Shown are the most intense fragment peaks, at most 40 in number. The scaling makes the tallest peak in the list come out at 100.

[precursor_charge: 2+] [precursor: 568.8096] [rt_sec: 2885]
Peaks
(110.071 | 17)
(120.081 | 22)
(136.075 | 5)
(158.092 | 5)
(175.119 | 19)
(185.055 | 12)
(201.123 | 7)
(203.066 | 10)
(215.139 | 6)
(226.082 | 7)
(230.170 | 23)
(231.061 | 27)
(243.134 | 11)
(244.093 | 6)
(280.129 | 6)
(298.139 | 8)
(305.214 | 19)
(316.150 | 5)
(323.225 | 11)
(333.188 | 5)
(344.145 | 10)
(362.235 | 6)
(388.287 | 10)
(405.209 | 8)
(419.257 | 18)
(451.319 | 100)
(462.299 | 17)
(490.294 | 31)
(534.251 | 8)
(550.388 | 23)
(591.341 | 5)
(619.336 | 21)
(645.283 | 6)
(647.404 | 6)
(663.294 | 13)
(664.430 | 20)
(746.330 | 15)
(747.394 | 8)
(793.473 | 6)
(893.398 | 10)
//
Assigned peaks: a2+ (203.07), b2+ (231.06), whole tag (305.21), a3+ (316.15), b3+ (344.15), y1+ (451.32), y2+ (550.39), y3-NH3+ (647.40), y3+ (664.43), y4+ (793.47)
Putative peptide: DDLENVK(tmtpro), probability 98%
Elemental formula: C42[13C]7H82N10[15N]2O18
Precursor error: +0.1 ppm
Bonds covered: 5 of 6
Measured neutral mass: 1135.605 Da
Order taken from the database: none

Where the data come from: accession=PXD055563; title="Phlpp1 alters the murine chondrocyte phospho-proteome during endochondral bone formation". Origin (species): Mus musculus. Enzyme: trypsin. The data come from Orbitrap Fusion Lumos.